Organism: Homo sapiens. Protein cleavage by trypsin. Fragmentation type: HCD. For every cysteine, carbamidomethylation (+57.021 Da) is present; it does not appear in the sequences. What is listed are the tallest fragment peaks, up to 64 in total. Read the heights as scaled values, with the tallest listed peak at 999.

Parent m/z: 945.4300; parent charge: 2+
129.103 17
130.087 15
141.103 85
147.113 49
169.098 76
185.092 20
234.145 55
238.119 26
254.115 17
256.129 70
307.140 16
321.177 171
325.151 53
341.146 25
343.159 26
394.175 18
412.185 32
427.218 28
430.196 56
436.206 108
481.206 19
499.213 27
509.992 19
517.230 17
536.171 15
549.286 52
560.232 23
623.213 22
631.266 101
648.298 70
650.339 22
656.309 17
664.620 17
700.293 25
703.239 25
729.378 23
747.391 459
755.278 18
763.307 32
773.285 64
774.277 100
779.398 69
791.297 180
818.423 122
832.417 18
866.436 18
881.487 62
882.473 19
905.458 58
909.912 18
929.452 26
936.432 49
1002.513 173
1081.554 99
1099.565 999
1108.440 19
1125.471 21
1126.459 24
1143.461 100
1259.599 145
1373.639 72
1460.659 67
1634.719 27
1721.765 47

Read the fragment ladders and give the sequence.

Neutral mass 1888.845 Da (precursor m/z 945.4300, 2+).

For the y series, read from the C-terminus and start from water plus a proton (19.018):
y1 147.113: +128.095 = K
y2 234.145: +87.032 = S
y3 321.177: +87.032 = S
y4 436.206: +115.029 = D
y5 549.286: +113.080 = L/I
y6 650.339: +101.053 = T
y7 747.391: +97.052 = P
y8 818.423: +71.032 = A
y9 905.458: +87.035 = S
y10 1002.513: +97.055 = P
y11 1099.565: +97.052 = P
y12 1259.599: +160.034 = C(+57.02)
y13 1373.639: +114.040 = N
y14 1460.659: +87.020 = S
y16 1634.719: +174.060 = possibly S + S
y17 1721.765: +87.046 = S
From the final y ion to the whole peptide (MH+): 168.09 = maybe A + P; order not shown

b series, read from the N-terminus, starting from a proton (1.007):
b2 169.098: +168.091 = maybe A + P; order not shown
b3 256.129: +87.031 = S
b4 343.159: +87.030 = S
b5 430.196: +87.037 = S
b6 517.230: +87.034 = S
b7 631.266: +114.036 = N
b8 791.297: +160.031 = C(+57.02)
b ion 1143.461: +352.164 = an unread stretch

Reading, N- to C-terminus: [168.091]SSSSNCPPSAPTLDSSK (unresolved stretches are given as masses). Leu and Ile weigh the same, so both are written L.

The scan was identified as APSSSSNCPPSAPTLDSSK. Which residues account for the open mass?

168.091 = AP (calculated 168.090)
Total: 1888.847 Da calculated, 1888.845 Da from the precursor.

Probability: 99%
Fragment assignments: [(129.10, "y1-H2O"), (130.09, "y1-NH3"), (141.10, "a2"), (147.11, "y1"), (169.10, "b2"), (185.09, "internal PS"), (234.15, "y2"), (238.12, "b3-H2O"), (256.13, "b3"), (321.18, "y3"), (325.15, "b4-H2O"), (343.16, "b4"), (412.19, "b5-H2O"), (427.22, "internal PTLD"), (430.20, "b5"), (436.21, "y4"), (499.21, "b6-H2O"), (517.23, "b6"), (549.29, "y5"), (560.23, "internal PSSSSN"), (631.27, "b7"), (650.34, "y6"), (729.38, "y7-H2O"), (747.39, "y7"), (763.31, "a8"), (773.29, "b8-H2O"), (774.28, "b8-NH3"), (791.30, "b8"), (818.42, "y8"), (905.46, "y9"), (909.91, "y18++"), (936.43, "prec-H2O++"), (1002.51, "y10"), (1081.55, "y11-H2O"), (1099.57, "y11"), (1125.47, "b12-H2O"), (1126.46, "b12-NH3"), (1143.46, "b12"), (1259.60, "y12"), (1373.64, "y13"), (1460.66, "y14"), (1634.72, "y16"), (1721.77, "y17")]